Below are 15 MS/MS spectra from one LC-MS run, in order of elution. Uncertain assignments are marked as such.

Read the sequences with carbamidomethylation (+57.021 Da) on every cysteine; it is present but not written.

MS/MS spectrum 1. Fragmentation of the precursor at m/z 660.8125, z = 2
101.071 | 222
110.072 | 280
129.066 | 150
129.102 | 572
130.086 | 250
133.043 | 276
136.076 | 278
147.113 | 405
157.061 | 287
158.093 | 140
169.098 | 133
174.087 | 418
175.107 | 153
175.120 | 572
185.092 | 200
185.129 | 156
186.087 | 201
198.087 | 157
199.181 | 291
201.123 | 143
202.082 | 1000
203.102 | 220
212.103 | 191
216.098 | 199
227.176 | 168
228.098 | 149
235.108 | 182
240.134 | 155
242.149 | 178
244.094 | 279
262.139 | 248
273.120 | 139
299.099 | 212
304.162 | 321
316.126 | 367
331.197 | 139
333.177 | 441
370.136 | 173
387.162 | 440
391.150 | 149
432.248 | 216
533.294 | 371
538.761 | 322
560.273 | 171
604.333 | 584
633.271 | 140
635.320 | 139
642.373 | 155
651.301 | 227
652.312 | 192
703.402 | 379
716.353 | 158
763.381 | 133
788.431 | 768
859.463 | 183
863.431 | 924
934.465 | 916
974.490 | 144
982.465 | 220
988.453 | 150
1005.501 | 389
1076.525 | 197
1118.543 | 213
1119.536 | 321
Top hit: NSNAACVATVADK - confident
What each peak is: b2 (202.082); y8 (863.431); y9 (934.465); y6 (604.333); y1-18 (129.102); y3 (333.177); b4 (387.162); a2 (174.087); y1 (147.113); y10 (1005.501); y7 (703.402); y5 (533.294); b3 (316.126); y11 (1119.536); imm(C(cam)) (133.043); y1-17 (130.086); y2 (262.139); y4 (432.248); b3-17 (299.099); int(NA) (186.087); b4-17 (370.136); y11^2 (560.273); b10 (988.453); int(TV) (201.123); int(NA-28) (158.093); int(SNA) (273.120)

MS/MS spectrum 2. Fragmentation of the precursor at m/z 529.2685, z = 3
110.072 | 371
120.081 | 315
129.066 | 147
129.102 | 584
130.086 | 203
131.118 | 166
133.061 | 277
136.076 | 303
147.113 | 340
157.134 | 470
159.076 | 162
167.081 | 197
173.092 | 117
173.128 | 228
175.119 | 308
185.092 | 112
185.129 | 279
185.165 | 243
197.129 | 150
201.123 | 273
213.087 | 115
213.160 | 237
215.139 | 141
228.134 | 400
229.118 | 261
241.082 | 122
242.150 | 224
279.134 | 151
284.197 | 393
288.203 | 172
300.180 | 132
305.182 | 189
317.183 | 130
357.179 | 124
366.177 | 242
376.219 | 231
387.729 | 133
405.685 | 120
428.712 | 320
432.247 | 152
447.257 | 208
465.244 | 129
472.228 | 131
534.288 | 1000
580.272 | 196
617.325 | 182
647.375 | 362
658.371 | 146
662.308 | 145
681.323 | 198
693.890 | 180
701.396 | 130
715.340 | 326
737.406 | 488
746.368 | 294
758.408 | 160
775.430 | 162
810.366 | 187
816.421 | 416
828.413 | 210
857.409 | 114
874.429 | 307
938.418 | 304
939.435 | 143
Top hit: VEHVDTEQLSAASAK isolated at M+1 - confident
What each peak is: y6 (534.288); y1-18 (129.102); imm(H) (110.072); y7 (647.375); y1 (147.113); b8 (938.418); a2 (201.123); b2 (229.118); b3 (366.177); y4 (376.219); y5 (447.257); y1-17 (130.086); b6 (681.323); b5 (580.272); y3 (305.182); b7 (810.366); y8 (775.430); y8-17 (758.408); b4 (465.244); b7^2 (405.685)

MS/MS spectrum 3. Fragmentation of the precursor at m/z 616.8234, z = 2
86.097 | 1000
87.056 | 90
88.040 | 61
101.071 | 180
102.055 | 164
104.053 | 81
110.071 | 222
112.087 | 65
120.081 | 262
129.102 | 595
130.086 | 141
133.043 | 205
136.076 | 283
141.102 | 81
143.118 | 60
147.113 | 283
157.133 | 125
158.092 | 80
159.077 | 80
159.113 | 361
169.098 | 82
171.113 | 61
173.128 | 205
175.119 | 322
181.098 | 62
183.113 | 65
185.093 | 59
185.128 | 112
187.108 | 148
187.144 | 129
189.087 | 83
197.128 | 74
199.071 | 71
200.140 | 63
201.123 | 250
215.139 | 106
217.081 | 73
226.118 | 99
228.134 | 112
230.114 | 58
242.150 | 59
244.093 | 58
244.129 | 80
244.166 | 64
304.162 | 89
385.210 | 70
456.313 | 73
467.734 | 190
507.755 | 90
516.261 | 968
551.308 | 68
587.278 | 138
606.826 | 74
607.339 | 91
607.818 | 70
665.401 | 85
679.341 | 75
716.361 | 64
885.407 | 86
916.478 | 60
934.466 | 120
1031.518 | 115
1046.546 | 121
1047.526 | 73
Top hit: SVSDASETPVLK - possible
What each peak is: imm(L/I) (86.097); y1-18 (129.102); a2 (159.113); y1 (147.113); imm(E) (102.055); b2 (187.108); y1-17 (130.086); y10 (1046.546); b2-18 (169.098); y4 (456.313); parent-18^2 (607.818); imm(D) (88.040)

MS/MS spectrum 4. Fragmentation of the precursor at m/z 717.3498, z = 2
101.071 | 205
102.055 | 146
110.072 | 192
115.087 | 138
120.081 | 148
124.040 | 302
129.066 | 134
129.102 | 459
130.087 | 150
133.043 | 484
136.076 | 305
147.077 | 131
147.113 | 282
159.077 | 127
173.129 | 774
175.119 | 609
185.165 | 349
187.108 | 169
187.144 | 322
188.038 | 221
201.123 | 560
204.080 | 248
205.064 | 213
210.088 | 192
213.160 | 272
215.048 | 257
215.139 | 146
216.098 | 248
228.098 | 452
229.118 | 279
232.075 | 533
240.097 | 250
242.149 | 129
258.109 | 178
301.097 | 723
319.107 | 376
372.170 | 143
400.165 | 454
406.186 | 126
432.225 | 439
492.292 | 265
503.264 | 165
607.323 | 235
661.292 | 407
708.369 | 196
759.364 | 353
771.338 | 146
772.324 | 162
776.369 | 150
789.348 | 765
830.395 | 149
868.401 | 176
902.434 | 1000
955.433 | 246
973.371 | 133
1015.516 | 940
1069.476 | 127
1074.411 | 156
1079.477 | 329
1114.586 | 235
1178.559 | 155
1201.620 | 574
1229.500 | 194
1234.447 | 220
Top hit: ACSVLLQNDQER isolated at M+1 - confident
What each peak is: y7 (902.434); y8 (1015.516); y6 (789.348); b3-18 (301.097); y1 (175.119); y10 (1201.620); b2 (232.075); imm(C(cam)) (133.043); b4-18 (400.165); y3 (432.225); y5 (661.292); b3 (319.107); a2 (204.080); y9 (1114.586); imm(Q) (101.071); y6-17 (772.324); y6-18 (771.338); imm(E) (102.055)

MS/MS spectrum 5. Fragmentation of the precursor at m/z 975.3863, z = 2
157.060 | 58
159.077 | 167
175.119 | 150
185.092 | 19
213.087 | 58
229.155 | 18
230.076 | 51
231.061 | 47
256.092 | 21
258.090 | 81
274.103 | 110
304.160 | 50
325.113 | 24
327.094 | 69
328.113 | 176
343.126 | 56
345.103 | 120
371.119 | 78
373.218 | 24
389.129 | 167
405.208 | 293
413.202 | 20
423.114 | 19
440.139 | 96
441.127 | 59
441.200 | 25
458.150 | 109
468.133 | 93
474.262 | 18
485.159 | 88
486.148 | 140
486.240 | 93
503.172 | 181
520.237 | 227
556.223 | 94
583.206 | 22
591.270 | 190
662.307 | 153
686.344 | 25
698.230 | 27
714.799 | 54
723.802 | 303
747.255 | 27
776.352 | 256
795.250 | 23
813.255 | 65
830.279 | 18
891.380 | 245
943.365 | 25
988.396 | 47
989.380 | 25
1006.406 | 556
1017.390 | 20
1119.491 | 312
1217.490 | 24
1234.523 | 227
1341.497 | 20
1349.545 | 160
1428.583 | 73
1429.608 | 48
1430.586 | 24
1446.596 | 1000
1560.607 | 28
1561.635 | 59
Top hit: SADDNPDDLDDNAADTER isolated at M+1 - confident
What each peak is: y13 (1446.596); y9 (1006.406); y10 (1119.491); y13^2 (723.802); y3 (405.208); y7 (776.352); y8 (891.380); y4 (520.237); y11 (1234.523); y5 (591.270); b5 (503.172); int(PDD) (328.113); b4 (389.129); b2 (159.077); y12 (1349.545); y6 (662.307); y1 (175.119); b5-17 (486.148); int(DDN) (345.103); b3 (274.103); int(PDDLD) (556.223); b5-18 (485.159); b4-18 (371.119); y13-18 (1428.583); b8-17 (813.255); int(PD) (213.087); y13-18^2 (714.799); int(DN) (230.076); y2 (304.160); int(DD) (231.061); y9-18 (988.396); b7-17 (698.230); int(PDDL) (441.200); y9-17 (989.380); b9 (943.365); y11-17 (1217.490); b3-18 (256.092); int(PD-28) (185.092); b8 (830.279)

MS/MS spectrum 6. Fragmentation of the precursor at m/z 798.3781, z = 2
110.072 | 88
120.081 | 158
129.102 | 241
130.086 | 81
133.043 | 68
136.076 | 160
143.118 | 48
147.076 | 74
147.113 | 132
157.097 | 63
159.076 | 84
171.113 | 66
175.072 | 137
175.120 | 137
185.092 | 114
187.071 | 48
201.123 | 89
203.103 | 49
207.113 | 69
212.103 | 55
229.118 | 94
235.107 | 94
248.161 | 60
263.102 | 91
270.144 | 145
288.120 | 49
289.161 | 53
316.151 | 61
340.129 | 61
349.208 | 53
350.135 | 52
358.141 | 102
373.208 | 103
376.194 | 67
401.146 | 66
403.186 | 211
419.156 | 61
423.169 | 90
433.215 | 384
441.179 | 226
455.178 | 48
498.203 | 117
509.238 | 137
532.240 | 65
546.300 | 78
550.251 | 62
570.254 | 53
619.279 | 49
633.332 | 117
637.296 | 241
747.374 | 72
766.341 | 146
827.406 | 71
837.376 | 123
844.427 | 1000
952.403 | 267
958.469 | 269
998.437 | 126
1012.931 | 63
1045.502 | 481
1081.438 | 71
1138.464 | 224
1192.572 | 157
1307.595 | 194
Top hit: SSIDFSNPNSIGSNR isolated at M+1 - confident
What each peak is: y8 (844.427); y10 (1045.502); y4 (433.215); y9 (958.469); b4 (403.186); y12 (1307.595); imm(F) (120.081); y11 (1192.572); b3-18 (270.144); y1 (175.120); b2 (175.072); y6 (633.332); int(ID) (229.118); int(FS) (235.107); int(DF) (263.102); int(SI) (201.123); y5 (546.300); a2 (147.076); y7 (747.374); y8-17 (827.406); int(FS-28) (207.113); y3 (376.194); int(IG) (171.113); b5-18 (532.240); b5 (550.251); int(SID) (316.151); int(NP) (212.103); y2 (289.161); int(DFS) (350.135); b6-18 (619.279); int(IG-28) (143.118)

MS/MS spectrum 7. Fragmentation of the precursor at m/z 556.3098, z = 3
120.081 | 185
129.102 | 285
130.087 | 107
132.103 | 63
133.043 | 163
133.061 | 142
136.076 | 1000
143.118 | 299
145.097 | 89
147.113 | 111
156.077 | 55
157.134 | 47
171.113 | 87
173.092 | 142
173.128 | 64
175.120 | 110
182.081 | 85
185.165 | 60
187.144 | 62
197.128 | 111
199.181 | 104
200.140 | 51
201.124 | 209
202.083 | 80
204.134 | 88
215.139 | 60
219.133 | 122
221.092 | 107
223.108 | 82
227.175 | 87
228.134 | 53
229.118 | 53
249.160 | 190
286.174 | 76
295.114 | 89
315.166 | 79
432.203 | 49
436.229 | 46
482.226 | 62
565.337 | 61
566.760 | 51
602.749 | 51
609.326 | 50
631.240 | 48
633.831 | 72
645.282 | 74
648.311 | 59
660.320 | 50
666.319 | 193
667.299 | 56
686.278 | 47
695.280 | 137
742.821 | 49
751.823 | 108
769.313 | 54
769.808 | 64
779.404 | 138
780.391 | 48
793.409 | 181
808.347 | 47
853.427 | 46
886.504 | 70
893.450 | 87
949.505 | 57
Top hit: TALITAIQNGHAEVAR isolated at M+2 - possible
What each peak is: b2 (173.092); y1 (175.120); a2 (145.097); b3 (286.174); y12^2 (633.831); y8 (853.427)

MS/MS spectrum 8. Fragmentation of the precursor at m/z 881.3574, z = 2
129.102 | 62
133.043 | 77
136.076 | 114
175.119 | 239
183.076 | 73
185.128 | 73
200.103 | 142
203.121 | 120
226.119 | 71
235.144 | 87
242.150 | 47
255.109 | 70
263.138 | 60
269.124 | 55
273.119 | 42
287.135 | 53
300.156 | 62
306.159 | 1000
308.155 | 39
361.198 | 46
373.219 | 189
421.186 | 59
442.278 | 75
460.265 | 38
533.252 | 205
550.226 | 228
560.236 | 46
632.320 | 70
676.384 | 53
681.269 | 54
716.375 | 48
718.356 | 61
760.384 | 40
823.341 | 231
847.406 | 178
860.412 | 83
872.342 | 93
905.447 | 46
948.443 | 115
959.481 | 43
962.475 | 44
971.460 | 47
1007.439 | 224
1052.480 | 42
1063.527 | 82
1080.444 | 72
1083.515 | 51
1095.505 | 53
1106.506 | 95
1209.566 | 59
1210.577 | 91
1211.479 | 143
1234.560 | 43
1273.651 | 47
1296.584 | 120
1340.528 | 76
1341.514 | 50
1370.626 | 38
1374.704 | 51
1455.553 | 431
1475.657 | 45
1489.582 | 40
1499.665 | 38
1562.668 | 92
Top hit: DRYDCAVAEMEDMR isolated at M+1 - confident
What each peak is: y2 (306.159); b12 (1455.553); y1 (175.119); y13^2 (823.341); b4 (550.226); b10 (1211.479); imm(Y) (136.076); parent-17^2 (872.342); imm(C(cam)) (133.043); b11 (1340.528); b9 (1080.444); b2-17 (255.109); int(VAE) (300.156); y3 (421.186); y5 (681.269); int(AVA) (242.150); y12 (1489.582)

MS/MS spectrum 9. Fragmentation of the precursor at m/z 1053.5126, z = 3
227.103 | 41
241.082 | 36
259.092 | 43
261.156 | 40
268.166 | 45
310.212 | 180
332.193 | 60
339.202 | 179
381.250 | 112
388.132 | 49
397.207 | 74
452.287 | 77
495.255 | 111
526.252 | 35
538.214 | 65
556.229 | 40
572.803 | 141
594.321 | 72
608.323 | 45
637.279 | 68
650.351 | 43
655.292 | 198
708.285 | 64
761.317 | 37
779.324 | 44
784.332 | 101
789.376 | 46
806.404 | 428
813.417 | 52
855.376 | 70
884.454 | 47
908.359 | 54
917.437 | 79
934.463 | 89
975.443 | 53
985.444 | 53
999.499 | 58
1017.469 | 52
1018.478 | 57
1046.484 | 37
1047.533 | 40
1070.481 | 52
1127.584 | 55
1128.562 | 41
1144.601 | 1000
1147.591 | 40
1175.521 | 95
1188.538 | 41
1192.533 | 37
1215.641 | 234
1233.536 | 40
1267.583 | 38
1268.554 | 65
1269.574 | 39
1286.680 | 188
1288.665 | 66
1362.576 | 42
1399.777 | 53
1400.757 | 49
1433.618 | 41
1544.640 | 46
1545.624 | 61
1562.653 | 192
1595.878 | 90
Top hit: EEEPAVEANTYEAEPVLAAPIQPDVYANK isolated at M+1 - confident
What each peak is: y10 (1144.601); y7 (806.404); y11 (1215.641); b6 (655.292); b14 (1562.653); y12 (1286.680); int(PVL) (310.212); int(PIQ) (339.202); y10^2 (572.803); int(PVLA) (381.250); y4 (495.255); b7 (784.332); y15 (1595.878); y8 (934.463); y8-17 (917.437); int(PVLAA) (452.287); int(EPAV) (397.207); y5 (594.321); b8 (855.376); b6-18 (637.279); b5-18 (538.214); b14-17 (1545.624); y3 (332.193); y10-17 (1127.584); y13 (1399.777); b10 (1070.481); b3 (388.132); y7-17 (789.376); b14-18 (1544.640); int(PAV) (268.166); y11^2 (608.323); b2 (259.092); int(PIQPDV) (650.351); b12 (1362.576); b13 (1433.618); int(EP) (227.103); b11 (1233.536); y9 (1047.533); b5 (556.229); y2 (261.156); b2-18 (241.082)

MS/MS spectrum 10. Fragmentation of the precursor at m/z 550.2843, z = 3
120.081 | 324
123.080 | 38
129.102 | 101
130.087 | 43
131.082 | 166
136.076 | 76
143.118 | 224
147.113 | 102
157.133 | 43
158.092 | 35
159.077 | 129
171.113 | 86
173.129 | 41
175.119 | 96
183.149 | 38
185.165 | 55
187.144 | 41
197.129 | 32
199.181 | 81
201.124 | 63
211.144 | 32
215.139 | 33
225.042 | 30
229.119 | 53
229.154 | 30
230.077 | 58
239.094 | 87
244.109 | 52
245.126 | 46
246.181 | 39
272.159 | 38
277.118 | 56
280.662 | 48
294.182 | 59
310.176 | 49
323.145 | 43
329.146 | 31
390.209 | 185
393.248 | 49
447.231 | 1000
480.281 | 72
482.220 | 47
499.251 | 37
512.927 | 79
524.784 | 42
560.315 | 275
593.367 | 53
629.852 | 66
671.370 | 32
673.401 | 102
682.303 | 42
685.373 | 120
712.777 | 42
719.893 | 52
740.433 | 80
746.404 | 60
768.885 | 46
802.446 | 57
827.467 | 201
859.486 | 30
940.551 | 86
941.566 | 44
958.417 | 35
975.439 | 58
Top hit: GIDNVEAFELIGGASR isolated at M+1 - confident
What each peak is: y5 (447.231); imm(F) (120.081); y6 (560.315); a2 (143.118); y4 (390.209); int(AS-28) (131.082); int(AS) (159.077); y7 (673.401); y1 (175.119); b2 (171.113); int(ID-28) (201.124); b9 (975.439); int(DN) (230.077); y8 (802.446); int(FE) (277.118); int(ID) (229.119); y6^2 (280.662); b5-17 (482.220); y2-17 (245.126); b7-17 (682.303); b5 (499.251); y1-17 (158.092); b9-17 (958.417); int(DNV) (329.146)

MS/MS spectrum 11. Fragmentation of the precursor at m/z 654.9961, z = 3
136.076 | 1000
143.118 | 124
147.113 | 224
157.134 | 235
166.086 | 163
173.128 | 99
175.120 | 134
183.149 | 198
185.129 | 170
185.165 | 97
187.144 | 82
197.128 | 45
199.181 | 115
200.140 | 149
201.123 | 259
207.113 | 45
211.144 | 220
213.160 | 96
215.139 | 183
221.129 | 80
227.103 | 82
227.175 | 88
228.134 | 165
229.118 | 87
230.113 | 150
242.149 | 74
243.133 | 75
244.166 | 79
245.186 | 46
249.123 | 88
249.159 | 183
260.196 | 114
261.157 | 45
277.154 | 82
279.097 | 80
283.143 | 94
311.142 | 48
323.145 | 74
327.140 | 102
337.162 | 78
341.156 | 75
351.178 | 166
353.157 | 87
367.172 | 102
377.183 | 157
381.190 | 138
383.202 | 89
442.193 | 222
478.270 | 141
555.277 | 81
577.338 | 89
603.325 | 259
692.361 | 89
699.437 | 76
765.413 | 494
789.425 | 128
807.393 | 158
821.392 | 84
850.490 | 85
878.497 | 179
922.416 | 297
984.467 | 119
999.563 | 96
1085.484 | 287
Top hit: LPLPTQDIYDDDVSMIK - confident
What each peak is: imm(Y) (136.076); b7 (765.413); y8 (922.416); y9 (1085.484); y1 (147.113); int(PTQD) (442.193); b2 (211.144); a2 (183.149); b8 (878.497); y7 (807.393); y4 (478.270); y2 (260.196); y5 (577.338); y6 (692.361); int(PTQDI) (555.277)

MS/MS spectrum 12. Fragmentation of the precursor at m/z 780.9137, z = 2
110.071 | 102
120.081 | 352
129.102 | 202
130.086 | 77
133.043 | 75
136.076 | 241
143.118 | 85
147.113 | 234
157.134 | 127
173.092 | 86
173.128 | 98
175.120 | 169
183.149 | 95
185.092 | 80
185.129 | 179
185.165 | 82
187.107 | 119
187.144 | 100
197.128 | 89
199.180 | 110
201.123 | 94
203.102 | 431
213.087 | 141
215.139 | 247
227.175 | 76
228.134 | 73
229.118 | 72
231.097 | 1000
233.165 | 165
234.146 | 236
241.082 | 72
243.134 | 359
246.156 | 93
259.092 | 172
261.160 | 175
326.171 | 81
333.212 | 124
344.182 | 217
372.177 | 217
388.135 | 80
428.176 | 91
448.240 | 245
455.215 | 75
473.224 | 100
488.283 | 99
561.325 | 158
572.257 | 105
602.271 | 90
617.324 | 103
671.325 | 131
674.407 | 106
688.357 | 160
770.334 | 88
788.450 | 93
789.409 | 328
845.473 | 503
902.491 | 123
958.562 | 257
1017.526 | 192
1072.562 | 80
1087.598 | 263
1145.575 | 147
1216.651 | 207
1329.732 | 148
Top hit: TELEELGNLIDVSK isolated at M+1 - probable
What each peak is: b2 (231.097); y8 (845.473); a2 (203.102); int(EL) (243.134); y10 (1087.598); y9 (958.562); int(EL-28) (215.139); y4 (448.240); y2 (234.146); y1 (147.113); int(ELE) (372.177); b3 (344.182); y11 (1216.651); y1-18 (129.102); int(EE) (259.092); y5 (561.325); y12 (1329.732); b2-18 (213.087); y3 (333.212); int(VS) (187.107); int(LI-28) (199.180); y6 (674.407); b4 (473.224); int(ID-28) (201.123); y7 (788.450); b5 (602.271); b3-18 (326.171); y1-17 (130.086); int(LI) (227.175); b4-18 (455.215); int(NL) (228.134); int(EE-18) (241.082); int(ID) (229.118)

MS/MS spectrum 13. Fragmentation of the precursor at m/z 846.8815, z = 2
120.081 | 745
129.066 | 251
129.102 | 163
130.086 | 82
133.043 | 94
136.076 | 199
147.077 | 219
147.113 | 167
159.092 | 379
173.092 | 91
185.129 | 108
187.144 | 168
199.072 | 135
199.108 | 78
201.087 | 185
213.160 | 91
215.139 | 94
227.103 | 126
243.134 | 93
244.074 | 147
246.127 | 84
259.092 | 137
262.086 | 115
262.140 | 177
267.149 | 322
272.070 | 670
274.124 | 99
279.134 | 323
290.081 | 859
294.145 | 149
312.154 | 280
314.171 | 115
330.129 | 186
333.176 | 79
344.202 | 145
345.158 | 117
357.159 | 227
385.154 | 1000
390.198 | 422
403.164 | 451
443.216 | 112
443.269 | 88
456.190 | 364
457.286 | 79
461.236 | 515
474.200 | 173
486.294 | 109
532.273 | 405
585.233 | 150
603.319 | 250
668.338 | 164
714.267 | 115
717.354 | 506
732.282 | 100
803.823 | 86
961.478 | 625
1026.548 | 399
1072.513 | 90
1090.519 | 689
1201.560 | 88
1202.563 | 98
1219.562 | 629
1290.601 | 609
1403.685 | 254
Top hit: ECLAEEIMNAAAGADK - confident
What each peak is: b3-18 (385.154); b2 (290.081); y11 (1090.519); b2-18 (272.070); y12 (1219.562); y10 (961.478); y13 (1290.601); y5 (461.236); y8 (717.354); b3 (403.164); y4 (390.198); y6 (532.273); b4-18 (456.190); y14 (1403.685); int(AG) (129.066); int(AEE) (330.129); int(AE) (201.087); y2 (262.140); b4 (474.200); y1 (147.113); y1-18 (129.102); b5-18 (585.233); int(EE) (259.092); int(CLA) (345.158); a2 (262.086); int(LAE) (314.171); int(LAEE) (443.216); int(LA) (185.129); b6 (732.282); int(CL) (274.124); y12-18+i (1202.563); int(EI-28) (215.139); imm(C(cam)) (133.043); int(EI) (243.134); int(AE-28) (173.092); y11-18 (1072.513); y12-18 (1201.560); int(CL-28) (246.127); y1-17 (130.086); y3 (333.176)

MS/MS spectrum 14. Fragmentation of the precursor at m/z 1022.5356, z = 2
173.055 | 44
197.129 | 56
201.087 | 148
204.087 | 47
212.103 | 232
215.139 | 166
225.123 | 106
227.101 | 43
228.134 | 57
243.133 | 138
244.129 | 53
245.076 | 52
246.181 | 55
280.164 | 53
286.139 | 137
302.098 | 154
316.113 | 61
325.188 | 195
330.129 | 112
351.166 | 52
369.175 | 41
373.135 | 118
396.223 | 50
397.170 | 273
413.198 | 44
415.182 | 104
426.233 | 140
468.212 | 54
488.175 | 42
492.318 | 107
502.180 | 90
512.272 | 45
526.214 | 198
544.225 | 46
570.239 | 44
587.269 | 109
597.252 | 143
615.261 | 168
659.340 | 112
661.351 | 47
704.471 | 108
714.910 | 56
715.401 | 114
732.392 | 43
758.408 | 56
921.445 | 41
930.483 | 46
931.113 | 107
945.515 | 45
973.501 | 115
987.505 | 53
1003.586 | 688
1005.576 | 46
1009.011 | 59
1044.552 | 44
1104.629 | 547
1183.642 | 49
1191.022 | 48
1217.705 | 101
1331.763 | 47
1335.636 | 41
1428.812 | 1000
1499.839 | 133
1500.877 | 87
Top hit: ELGDEAPNITPSDLVFVVK isolated at M+1 - confident
What each peak is: y13 (1428.812); y9 (1003.586); y10 (1104.629); b4-18 (397.170); int(PN) (212.103); b5-18 (526.214); int(PNI) (325.188); b6 (615.261); a2 (215.139); int(GDE) (302.098); int(EA) (201.087); b6-18 (597.252); int(PNIT) (426.233); b2 (243.133); int(LGD) (286.139); y14 (1499.839); int(GDEA) (373.135); int(PSDLVF) (659.340); a6 (587.269); y6 (704.471); y4 (492.318); b2-18 (225.123); b4 (415.182); y11 (1217.705); int(DEA) (316.113); int(NI) (228.134); y13^2 (714.910); y2 (246.181); int(DE) (245.076); int(APNI) (396.223); y12 (1331.763); b5 (544.225); int(PSDLV) (512.272); int(GD) (173.055)

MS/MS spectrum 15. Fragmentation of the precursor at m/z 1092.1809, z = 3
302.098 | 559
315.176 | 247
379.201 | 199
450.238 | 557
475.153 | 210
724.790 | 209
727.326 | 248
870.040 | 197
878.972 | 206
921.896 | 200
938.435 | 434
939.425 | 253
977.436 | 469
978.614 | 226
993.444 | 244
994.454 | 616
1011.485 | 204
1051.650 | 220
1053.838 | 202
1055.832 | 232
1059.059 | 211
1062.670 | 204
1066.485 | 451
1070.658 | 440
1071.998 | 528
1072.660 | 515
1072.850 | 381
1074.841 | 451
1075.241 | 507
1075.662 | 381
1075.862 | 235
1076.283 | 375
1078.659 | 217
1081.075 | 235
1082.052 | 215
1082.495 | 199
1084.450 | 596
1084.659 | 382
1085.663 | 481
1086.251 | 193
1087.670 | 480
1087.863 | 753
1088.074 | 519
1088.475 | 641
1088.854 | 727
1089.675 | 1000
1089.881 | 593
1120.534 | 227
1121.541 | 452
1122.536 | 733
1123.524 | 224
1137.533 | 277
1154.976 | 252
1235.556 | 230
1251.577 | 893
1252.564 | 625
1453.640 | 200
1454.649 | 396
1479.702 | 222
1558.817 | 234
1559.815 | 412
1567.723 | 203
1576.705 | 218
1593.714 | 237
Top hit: THEAQANEIQMAELLDNLNAQMDEIATMK isolated at M+2 - probable
What each peak is: y11 (1251.577); b10 (1122.536); b9 (994.454); y4 (450.238); b9-17 (977.436); y9 (1066.485); y8 (938.435); b13+i (1454.649); y10 (1137.533); b13^2 (727.326); y14 (1593.714); b11-18 (1235.556); y14-17 (1576.705); b18^2 (1011.485); b13 (1453.640); y3 (379.201)

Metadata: Derived from Giardia lamblia ATCC 50803. Proteomic comparison of two UV-mutagenesis-derived, in vitro selected metronidazole-resistant Giardia intestinalis lines (M1, M2) and a spontaneous sensitive revertant (M1NR) with their parental line WB-C6, to find changes underlying metronidazole resistance. Four replicates per line were grown without metronidazole; M1 was also grown with 20 µM metronidazole. Conditions of this sample: material: trophozoite cells; medium: TYI-S-33; strain: WB-C6; genotype: parental, metronidazole sensitive. The sample was digested using trypsin. Measured on Q Exactive Plus (HCD).